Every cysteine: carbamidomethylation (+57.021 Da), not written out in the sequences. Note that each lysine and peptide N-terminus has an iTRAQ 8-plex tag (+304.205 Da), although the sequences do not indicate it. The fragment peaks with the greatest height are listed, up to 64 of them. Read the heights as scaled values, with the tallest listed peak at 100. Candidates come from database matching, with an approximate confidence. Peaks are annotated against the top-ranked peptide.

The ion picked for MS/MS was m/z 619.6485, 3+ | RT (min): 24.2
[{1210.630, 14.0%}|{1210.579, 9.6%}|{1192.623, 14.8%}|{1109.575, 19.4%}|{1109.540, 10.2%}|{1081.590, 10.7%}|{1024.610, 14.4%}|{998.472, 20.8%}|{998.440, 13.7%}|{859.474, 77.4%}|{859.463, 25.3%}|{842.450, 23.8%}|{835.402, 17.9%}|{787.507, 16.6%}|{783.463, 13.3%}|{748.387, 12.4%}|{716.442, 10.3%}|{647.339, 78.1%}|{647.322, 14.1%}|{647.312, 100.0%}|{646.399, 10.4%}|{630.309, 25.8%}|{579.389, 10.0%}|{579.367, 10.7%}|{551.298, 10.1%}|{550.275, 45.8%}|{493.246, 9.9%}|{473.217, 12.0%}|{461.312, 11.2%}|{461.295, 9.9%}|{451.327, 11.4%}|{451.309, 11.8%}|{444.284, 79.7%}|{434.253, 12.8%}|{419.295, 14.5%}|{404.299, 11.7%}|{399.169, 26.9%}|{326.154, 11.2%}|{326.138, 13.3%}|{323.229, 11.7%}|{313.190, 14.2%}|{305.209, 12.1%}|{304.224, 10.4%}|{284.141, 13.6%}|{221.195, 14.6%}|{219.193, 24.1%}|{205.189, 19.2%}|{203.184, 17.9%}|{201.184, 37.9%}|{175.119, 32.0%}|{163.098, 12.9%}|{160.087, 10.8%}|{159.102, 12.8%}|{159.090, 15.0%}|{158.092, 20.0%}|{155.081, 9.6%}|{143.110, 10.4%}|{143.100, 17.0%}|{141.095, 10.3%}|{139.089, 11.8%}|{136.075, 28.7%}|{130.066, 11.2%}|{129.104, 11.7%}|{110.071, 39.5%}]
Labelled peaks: 175.119 y1 +R | 493.246 y4 +GNF | 550.275 y5 +G | 647.322 y6 +P | 748.387 y7 +T | 835.402 y8 +S | 998.472 y9 +Y | 461.312 b1 +R | 859.474 b4 +PWD | 1109.575 b6 +YS | 1210.630 b7 +T | 158.092 y1-17 | 630.309 y6-17 | 842.450 b4-17 | 1192.623 b7-18 | 716.442 a3 | 399.169 internal PWD | 473.217 internal PGGNF | 136.075 Y immonium | 159.090 W immonium
Plausible peptides:
1. RPWDYSTPGGNFR (confidence 0.99)
Elemental formula: C77[13C]7H121N24[15N]O23
Calculated monoisotopic mass: 1855.9272 Da
Precursor error: -1.9 ppm
Bonds covered: 8 of 12
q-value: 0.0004
Precursor neutral mass: 1855.924 Da
Residues the ladder does not order: P2-D4, G10-F12

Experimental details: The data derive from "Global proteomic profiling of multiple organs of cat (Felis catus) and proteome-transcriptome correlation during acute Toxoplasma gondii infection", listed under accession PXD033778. Organism(s): Felis catus. Recorded for this sample: time: 7 days post-infection. Peptides were generated by digestion with trypsin. Acquisition was done on TripleTOF 5600.